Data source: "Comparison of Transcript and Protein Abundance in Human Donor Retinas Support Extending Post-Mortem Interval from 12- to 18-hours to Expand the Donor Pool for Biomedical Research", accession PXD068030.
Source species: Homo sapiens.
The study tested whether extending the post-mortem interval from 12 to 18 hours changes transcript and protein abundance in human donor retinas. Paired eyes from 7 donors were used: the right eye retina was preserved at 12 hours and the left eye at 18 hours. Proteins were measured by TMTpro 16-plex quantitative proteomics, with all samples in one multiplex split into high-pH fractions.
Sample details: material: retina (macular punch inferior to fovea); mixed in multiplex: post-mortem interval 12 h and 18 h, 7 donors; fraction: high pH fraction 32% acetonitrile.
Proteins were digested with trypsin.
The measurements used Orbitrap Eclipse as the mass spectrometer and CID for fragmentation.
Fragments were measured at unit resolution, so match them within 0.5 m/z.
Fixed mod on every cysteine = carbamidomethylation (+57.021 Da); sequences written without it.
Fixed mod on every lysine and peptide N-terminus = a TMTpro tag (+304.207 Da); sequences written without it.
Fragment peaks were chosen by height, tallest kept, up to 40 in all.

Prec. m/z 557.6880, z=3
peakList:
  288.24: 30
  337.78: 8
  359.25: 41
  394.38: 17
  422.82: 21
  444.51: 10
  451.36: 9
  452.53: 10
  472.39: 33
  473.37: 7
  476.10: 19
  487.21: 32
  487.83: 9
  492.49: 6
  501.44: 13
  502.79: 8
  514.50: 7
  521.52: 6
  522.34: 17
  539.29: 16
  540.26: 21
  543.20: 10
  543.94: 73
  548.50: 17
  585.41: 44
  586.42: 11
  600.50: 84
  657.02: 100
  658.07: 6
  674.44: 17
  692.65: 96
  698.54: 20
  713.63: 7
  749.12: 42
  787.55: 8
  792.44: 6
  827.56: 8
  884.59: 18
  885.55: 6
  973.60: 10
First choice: AQLGLGEIILAIR (99%)
Modifications: only the fixed ones
Molecular formula: C70[13C]7H136N18[15N]2O20
Calculated mass: 1670.0415 Da
Mass error: +0.4 ppm
Share of listed intensity explained: 79%
Bond coverage: 9 of 12
Protein: Tetratricopeptide repeat protein 33 (TTC33, Q6PID6)
Location: 136-148
Taxon: Homo sapiens
Observed mass: 1670.042 Da
Fragment annotation: y2 +IR at 288.24, y3 +A at 359.25, y4 +L at 472.39, y5 +I at 585.41, y6 +I at 698.54, y7 +E at 827.56, y8 +G at 884.59, b4 at 674.44, b4²⁺ at 337.78, b5 +L at 787.55, b5²⁺ at 394.38, b6²⁺ +G at 422.82, b7 +E at 973.60, b7²⁺ at 487.21, b8²⁺ +I at 543.94, b9²⁺ +I at 600.50, b10²⁺ +L at 657.02, b11²⁺ +A at 692.65, b12²⁺ +I at 749.12, y4 iso1 at 473.37, y5 iso1 at 586.42, y8 iso1 at 885.55